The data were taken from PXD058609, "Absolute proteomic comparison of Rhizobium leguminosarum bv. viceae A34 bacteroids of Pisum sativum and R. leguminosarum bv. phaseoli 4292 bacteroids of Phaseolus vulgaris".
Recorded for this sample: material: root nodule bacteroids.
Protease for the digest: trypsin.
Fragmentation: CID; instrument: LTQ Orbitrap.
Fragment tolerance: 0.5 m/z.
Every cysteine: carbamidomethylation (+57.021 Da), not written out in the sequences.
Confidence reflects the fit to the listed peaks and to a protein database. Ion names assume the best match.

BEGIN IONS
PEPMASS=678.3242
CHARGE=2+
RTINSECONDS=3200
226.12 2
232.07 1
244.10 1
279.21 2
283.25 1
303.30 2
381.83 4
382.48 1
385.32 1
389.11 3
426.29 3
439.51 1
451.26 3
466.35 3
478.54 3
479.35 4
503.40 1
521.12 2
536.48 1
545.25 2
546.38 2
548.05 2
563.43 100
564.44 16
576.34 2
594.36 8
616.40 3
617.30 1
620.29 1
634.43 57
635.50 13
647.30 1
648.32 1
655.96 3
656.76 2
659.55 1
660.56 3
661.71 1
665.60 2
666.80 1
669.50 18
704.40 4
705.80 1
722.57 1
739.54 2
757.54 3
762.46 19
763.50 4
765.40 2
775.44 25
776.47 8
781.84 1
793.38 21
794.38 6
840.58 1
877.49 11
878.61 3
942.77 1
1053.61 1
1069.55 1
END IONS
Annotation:
303.30,y3
381.83,y7++
451.26,a4
466.35,y4
479.35,b4
521.12,y9++
545.25,y5-H2O
563.43,y5
564.44,y5 iso1
594.36,b5
616.40,y6-H2O
617.30,y6-H2O iso1
634.43,y6
635.50,y6 iso1
669.50,parent-H2O++
704.40,b6-H2O
762.46,y7
763.50,y7 iso1
775.44,b7-H2O
793.38,b7
794.38,b7 iso1
877.49,y8
878.61,y8 iso1
Top hit: (pyro)-QGFYDKAPYAGR 99%
Modifications: cyclisation to pyroglutamate on the N-terminus
Chemical formula: C63H86N16O18
Calculated monoisotopic mass: 1354.6306 Da
Protein match: sn-glycerol-3-phosphate-binding periplasmic protein UgpB (GFL91_26370, A0A8I2GUF9)
Taxon: Rhizobium leguminosarum
Residues whose order the peaks leave open: Q1-F3, A10-R12